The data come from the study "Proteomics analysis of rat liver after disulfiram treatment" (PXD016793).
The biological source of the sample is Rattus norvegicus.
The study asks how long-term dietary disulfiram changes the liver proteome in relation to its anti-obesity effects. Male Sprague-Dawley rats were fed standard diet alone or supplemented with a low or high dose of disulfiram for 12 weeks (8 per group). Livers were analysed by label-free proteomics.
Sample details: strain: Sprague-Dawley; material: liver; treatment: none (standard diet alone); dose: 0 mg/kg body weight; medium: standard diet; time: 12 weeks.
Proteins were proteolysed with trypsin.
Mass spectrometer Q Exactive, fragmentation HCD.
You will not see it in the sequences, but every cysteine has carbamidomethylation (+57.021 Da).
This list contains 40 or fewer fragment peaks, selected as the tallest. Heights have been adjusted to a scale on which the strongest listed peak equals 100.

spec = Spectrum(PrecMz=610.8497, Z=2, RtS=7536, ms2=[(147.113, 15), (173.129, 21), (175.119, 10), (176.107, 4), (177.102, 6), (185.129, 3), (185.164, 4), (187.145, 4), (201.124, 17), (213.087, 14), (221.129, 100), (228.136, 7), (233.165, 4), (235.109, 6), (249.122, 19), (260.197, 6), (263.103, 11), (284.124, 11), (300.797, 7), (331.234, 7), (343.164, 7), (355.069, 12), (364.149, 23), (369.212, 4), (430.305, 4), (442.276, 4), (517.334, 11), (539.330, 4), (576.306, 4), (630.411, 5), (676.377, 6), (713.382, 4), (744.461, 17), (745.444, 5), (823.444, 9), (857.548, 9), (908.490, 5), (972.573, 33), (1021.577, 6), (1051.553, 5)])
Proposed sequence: TFDINLSVALK 99%
Precursor mass error: +3.0 ppm
Share of listed intensity explained: 71%
Cleavages seen: 9 of 10
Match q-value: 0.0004
Precursor neutral mass: 1219.685 Da
Residues whose order the peaks leave open: T1-F2
Annotated peaks:
147.113  y(1)
173.129  int(LS-CO)
185.129  int(AL)
201.124  int(LS)
221.129  a(2)
228.136  int(IN)
235.109  int(FD-CO)
249.122  b(2)
260.197  y(2)
263.103  int(FD)
331.234  y(3)
343.164  int(DIN)
364.149  b(3)
430.305  y(4)
517.334  y(5)
630.411  y(6)
744.461  y(7)
857.548  y(8)
972.573  y(9)